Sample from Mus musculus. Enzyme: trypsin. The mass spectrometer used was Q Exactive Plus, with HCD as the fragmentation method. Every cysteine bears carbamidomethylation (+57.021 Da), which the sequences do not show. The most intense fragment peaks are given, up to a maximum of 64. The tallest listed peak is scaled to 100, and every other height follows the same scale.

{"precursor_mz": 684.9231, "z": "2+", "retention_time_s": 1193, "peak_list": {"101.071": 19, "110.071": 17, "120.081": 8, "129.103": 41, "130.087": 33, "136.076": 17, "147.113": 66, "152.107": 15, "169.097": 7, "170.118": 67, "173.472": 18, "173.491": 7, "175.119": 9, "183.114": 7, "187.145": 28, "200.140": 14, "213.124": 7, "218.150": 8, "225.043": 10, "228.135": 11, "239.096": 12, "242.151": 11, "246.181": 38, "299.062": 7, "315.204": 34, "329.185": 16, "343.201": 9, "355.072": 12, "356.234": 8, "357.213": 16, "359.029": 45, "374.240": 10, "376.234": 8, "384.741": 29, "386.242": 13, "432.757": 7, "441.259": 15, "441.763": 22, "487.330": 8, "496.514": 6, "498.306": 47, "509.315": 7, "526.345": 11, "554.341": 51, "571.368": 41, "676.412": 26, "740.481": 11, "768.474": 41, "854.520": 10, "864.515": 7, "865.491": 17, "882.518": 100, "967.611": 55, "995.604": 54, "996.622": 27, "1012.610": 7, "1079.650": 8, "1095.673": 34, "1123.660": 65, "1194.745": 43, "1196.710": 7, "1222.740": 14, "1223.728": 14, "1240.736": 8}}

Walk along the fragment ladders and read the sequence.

In neutral form, the 2+ precursor at m/z 684.9231 has a mass of 1367.832 Da.

We read the y series from the C-terminus, starting from water plus a proton (19.018):
y1 147.113: +128.095 = K
y2 246.181: +99.068 = V
y3 374.240: +128.059 = Q
y4 487.330: +113.090 = L/I
MH+ - last y ion: 881.51 = residues left unassigned

We read the b series from the N-terminus, starting from a proton (1.007):
b 441.259: +440.252 = residues left unassigned
b 554.341: +113.082 = L/I
b 768.474: +214.133 = a mass that would fit L/I + T
b 882.518: +114.044 = N
b 995.604: +113.086 = L/I
b 1123.660: +128.056 = Q
b 1222.740: +99.080 = V
The whole peptide (MH+ - H2O) lies 128.09 above the last b ion, matching K

The steps fix {440.252}L{214.133}NLQVK, where a mass stands for residues that they leave open. L = Leu or Ile.

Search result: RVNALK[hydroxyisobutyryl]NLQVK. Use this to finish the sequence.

440.252 Da is RVNA, whose residues add up to 440.250.
214.133 Da is K[hydroxyisobutyryl], whose residues add up to 214.132.
Its calculated mass is 1367.825 Da, and the precursor gives 1367.832.

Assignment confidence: 0.90
Peak assignments: 882.518 b7, 147.113 y1, 1123.660 b9, 967.611 a8, 995.604 b8, 554.341 b5, 498.306 b8²⁺, 129.103 y1-H2O, 768.474 b6, 246.181 y2, 1095.673 a9, 130.087 y1-NH3, 384.741 b6²⁺, 676.412 p-NH3²⁺, 441.763 b7²⁺, 101.071 imm. Q, 865.491 b7-NH3, 329.185 K[hydroxyisobutyryl]N internal, 357.213 y3-NH3, 441.259 b4, 200.140 NL-CO internal, 1222.740 b10, 740.481 a6, 526.345 a5, 228.135 NL internal, 242.151 LQ internal, 854.520 a7, 374.240 y3, 487.330 y4, 432.757 b7-H2O²⁺, 864.515 b7-H2O